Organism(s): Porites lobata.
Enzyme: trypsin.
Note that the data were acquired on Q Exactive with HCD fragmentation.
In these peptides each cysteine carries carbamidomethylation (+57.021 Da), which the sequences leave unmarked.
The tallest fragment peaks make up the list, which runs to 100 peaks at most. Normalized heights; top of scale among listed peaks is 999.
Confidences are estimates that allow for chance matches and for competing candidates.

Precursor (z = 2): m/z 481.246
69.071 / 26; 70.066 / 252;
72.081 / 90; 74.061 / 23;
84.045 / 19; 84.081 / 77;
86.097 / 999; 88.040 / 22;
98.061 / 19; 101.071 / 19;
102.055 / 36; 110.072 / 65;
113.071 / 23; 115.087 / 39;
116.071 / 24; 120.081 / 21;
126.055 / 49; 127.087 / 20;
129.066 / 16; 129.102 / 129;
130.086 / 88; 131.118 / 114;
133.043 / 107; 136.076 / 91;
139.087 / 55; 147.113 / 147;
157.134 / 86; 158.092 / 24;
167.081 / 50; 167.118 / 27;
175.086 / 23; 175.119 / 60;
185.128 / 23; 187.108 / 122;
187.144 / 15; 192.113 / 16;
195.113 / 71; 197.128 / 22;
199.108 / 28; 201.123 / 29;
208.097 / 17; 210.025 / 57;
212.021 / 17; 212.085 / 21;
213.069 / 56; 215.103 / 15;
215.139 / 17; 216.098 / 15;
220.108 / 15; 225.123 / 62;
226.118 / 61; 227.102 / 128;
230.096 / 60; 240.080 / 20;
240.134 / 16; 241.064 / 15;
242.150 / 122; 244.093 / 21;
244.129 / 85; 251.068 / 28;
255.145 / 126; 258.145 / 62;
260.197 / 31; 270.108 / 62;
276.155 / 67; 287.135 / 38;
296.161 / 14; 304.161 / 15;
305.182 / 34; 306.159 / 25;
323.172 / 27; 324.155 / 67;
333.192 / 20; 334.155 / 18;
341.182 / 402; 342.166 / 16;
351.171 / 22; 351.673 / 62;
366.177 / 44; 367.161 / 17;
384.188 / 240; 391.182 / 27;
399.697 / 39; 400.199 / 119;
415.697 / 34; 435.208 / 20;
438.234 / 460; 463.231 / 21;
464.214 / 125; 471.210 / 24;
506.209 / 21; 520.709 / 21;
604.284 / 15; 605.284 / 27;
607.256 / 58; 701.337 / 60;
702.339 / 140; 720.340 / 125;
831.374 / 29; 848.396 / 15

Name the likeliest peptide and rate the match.
IQLTDDEK (confident, 99%)

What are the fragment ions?
74.06 immonium T; 84.05 immonium E-H2O; 84.08 immonium K-NH3; 86.10 immonium L/I; 88.04 immonium D; 101.07 immonium Q; 102.06 immonium E; 129.10 y1-H2O; 130.09 y1-NH3; 147.11 y1; 225.12 b2-NH3; 242.15 b2; 258.15 y2-H2O; 276.16 y2; 391.18 y3; 415.70 y7-H2O(2+); 506.21 y4; 607.26 y5; 720.34 y6; 831.37 y7-NH3; 848.40 y7